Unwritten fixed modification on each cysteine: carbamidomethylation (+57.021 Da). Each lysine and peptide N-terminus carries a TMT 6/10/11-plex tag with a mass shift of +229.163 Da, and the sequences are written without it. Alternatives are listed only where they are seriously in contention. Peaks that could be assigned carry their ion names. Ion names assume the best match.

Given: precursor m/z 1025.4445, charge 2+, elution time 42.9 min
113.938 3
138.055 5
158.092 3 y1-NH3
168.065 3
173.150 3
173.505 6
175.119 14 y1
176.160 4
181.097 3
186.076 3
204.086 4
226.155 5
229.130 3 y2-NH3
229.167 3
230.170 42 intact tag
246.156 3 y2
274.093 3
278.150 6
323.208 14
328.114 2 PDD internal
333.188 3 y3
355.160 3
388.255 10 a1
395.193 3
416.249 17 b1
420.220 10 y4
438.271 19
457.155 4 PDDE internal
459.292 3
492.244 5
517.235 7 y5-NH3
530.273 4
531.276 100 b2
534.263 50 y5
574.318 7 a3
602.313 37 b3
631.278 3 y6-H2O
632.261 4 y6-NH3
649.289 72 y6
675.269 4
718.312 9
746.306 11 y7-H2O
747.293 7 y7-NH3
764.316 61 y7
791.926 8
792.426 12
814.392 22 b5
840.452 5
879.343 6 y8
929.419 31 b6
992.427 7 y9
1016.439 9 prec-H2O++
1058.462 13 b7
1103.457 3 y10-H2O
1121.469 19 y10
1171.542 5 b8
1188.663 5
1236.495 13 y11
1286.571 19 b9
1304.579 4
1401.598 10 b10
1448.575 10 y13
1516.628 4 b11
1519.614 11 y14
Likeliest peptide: WDAPDDELDN[Deamidated]DNSSAR
Est. probability: 0.99
Modified residues: deamidation on N10
Calculated mass: 2048.8762 Da
Mass error: -0.9 ppm
Backbone bonds with an ion: 14 of 15
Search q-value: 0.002
Protein's organism: Homo sapiens
Measured neutral mass: 2048.874 Da

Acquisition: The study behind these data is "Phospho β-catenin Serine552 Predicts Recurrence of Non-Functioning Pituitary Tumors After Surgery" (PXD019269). The sample material stems from Homo sapiens. Phosphoproteomic comparison of non-functioning pituitary neuroendocrine tumours grouped as non-invasive/non-recurrent, invasive and recurrent, aiming to find phosphorylation markers of recurrence after surgery. Tumour lysates were pooled per subgroup, TMT 4-plex labelled, combined, fractionated into 12 fractions and each fraction run in duplicate. Sample details: material: pituitary tumour tissue; clinical group: non-functioning pituitary tumour; extract: TiO2 phosphopeptide enrichment; tmt channels: non-invasive/non-recurrent (126), invasive (127, 129), recurrent (130); fraction: bRPLC fraction 7. The proteins were cleaved with trypsin. MS instrument: LTQ Orbitrap | fragmentation: HCD.